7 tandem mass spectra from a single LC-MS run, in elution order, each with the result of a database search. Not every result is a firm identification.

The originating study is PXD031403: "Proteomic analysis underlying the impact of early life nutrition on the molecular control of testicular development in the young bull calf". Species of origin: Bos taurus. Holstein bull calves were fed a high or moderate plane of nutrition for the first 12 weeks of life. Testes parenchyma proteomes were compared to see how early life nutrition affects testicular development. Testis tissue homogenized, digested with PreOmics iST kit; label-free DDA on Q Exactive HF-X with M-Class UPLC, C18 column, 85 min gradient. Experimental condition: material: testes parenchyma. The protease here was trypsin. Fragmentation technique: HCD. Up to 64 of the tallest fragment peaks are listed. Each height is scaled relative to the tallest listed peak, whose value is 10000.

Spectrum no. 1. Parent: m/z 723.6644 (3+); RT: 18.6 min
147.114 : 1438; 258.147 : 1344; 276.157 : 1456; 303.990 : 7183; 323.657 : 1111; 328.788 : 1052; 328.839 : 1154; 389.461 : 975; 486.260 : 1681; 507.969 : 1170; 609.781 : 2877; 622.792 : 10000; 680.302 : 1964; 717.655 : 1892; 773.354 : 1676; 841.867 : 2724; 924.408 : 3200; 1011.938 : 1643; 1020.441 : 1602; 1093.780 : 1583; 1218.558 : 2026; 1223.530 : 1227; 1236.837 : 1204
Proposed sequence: KEEVHGEDPVNRDEEEEK selected as M+1
Confidence: 90%
Peaks accounted for:
y1 147.114
b2 258.147
y2 276.157
b4 486.260
y10++ 622.792
y11++ 680.302
parent-NH3+++ 717.655
y14++ 841.867
b8 924.408
y17-NH3++ 1011.938
y17++ 1020.441

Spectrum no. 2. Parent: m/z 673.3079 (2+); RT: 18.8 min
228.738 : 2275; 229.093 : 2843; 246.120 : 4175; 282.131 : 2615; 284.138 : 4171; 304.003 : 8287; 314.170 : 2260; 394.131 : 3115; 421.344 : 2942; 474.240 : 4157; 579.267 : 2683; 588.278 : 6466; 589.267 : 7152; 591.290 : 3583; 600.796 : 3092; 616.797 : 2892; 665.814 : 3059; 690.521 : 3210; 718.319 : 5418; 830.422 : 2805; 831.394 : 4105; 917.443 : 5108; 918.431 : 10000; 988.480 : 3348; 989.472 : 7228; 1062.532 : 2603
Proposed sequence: GGNQASLEN(deam)GNAGR
Confidence: 98%
Peaks accounted for:
b3 229.093
y5 474.240
y6 589.267
y7 718.319
y8 831.394
y9 918.431
y10 989.472

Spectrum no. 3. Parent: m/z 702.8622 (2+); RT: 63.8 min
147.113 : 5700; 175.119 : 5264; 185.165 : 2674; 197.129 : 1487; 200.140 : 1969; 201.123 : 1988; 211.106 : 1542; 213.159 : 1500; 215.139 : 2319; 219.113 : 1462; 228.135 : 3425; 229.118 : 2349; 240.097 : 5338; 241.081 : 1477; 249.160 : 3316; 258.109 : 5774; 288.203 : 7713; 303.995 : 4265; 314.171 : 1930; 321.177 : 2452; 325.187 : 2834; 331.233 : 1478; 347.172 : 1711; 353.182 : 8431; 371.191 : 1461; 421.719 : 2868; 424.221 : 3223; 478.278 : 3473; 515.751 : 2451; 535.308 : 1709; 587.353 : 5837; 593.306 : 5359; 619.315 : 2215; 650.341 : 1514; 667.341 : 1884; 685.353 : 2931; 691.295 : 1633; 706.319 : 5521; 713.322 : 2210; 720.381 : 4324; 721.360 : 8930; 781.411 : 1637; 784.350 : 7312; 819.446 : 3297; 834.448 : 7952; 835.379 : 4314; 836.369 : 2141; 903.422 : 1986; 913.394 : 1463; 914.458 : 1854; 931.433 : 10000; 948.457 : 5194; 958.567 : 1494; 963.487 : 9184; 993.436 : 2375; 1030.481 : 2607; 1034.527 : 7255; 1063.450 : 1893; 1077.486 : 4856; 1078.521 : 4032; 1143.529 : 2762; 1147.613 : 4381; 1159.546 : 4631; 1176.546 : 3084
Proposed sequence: EQLAELQN(deam)GFVR
Confidence: 99%
Peaks accounted for:
y1 175.119
b2-H2O 240.097
b2-NH3 241.081
b2 258.109
internal LAE 314.171
b3-H2O 353.182
b3 371.191
b4-H2O 424.221
y4 478.278
y5 593.306
y6 721.360
y7 834.448
y8 963.487
y9 1034.527
y10 1147.613

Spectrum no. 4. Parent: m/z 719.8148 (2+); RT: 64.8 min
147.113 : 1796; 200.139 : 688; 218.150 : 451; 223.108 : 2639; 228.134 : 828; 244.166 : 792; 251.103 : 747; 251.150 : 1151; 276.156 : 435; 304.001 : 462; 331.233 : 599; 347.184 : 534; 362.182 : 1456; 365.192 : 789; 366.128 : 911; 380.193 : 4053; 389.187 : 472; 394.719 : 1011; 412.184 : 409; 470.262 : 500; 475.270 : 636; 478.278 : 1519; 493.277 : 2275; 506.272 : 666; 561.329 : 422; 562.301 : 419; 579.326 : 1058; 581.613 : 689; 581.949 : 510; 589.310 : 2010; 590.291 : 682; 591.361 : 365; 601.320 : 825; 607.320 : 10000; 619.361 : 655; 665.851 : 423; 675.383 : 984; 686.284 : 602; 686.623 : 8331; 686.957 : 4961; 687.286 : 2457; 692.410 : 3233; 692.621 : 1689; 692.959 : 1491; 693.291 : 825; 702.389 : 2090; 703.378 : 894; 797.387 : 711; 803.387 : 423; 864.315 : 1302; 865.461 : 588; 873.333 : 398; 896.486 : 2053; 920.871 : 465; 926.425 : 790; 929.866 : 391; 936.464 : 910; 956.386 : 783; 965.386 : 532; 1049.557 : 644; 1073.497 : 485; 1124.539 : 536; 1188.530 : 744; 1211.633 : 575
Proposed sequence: SYDFEFM(ox)QVEK
Confidence: 85%
Peaks accounted for:
y1 147.113
a2 223.108
b2 251.103
y2 276.156
b3 366.128
y6 797.387
y7 926.425
y8 1073.497
y9 1188.530

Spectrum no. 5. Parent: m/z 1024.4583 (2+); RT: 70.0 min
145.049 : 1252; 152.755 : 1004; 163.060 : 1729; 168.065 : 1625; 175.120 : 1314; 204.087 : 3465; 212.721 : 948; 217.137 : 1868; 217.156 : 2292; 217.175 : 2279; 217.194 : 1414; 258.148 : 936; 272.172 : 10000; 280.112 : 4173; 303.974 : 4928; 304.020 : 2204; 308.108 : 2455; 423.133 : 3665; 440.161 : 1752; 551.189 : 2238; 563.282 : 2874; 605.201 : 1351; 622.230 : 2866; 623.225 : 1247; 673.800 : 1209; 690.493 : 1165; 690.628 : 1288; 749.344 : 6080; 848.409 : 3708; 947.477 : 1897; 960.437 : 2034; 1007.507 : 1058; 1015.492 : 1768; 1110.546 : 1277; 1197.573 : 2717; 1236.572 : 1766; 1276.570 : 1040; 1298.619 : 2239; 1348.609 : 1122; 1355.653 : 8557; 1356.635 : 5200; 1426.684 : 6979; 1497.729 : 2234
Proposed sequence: C(cam)FDQAAGTSYVVGETWEK
Confidence: 99%
Peaks accounted for:
y2-H2O 258.148
a2 280.112
b2 308.108
b3 423.133
b4 551.189
y4 563.282
b5-NH3 605.201
b5 622.230
y6 749.344
y7 848.409
y8 947.477
y9 1110.546
y10 1197.573
y11 1298.619
y12 1355.653
y13 1426.684
y14 1497.729

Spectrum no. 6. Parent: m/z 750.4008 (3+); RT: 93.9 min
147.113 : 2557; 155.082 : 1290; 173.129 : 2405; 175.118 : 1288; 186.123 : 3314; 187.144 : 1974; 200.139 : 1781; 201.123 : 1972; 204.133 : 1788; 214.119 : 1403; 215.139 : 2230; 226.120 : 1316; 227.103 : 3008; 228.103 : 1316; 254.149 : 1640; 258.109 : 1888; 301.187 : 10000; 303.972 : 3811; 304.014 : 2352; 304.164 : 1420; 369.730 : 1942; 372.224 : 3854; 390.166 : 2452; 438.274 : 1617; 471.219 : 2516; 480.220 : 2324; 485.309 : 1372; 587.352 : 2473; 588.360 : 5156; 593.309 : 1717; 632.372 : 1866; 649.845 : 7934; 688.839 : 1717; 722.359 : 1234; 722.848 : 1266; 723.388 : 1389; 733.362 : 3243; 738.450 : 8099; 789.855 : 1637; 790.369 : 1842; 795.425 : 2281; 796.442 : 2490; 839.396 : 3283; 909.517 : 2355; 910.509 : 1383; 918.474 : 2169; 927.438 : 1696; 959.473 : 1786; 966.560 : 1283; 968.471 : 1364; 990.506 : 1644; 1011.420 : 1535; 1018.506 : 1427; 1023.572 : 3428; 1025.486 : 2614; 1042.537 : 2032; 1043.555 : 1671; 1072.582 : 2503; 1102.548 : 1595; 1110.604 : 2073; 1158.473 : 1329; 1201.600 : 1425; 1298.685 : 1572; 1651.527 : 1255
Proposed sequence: NVQEPSLEAGLSGDLPGVLAPGK selected as M+1
Confidence: 99%
Peaks accounted for:
y1 147.113
a2 186.123
y2 204.133
b2 214.119
internal APG 226.120
internal PGV 254.149
internal EAG 258.109
y3 301.187
y8++ 369.730
y4 372.224
b4 471.219
y5 485.309
y8 738.450
y10 966.560
b9 968.471
y11 1023.572
b10 1025.486
y12 1110.604

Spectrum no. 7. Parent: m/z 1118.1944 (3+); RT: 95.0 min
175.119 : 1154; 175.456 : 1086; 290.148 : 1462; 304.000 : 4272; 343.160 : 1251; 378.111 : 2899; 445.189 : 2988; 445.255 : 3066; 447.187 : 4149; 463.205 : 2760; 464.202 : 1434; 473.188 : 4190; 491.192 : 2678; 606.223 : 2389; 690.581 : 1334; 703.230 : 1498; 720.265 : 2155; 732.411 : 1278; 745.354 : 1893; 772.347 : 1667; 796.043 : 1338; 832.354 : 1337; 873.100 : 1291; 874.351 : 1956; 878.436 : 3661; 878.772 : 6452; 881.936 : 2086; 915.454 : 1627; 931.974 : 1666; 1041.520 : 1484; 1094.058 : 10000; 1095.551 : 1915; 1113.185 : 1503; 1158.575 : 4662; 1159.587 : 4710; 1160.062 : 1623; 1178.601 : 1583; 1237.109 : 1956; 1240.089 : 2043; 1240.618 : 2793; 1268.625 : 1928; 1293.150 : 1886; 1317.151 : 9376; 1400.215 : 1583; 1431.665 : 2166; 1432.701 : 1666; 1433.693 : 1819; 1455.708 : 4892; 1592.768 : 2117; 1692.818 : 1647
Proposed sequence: C(pyrocam)FSIDNPGYEPEVVAVHPGGETVAVGGADGNVR
Confidence: 40%
Peaks accounted for:
y1 175.119
internal IDN 343.160
b3 378.111
y4 445.255
internal PGYE 447.187
b4-H2O 473.188
b4 491.192
b5 606.223
b6-NH3 703.230
b6 720.265
y8 745.354
b8 874.351
y19++ 881.936
y10 915.454
y23++ 1094.058
y24++ 1158.575
y26++ 1268.625
y27++ 1317.151
y29++ 1431.665
y16 1455.708
y17 1592.768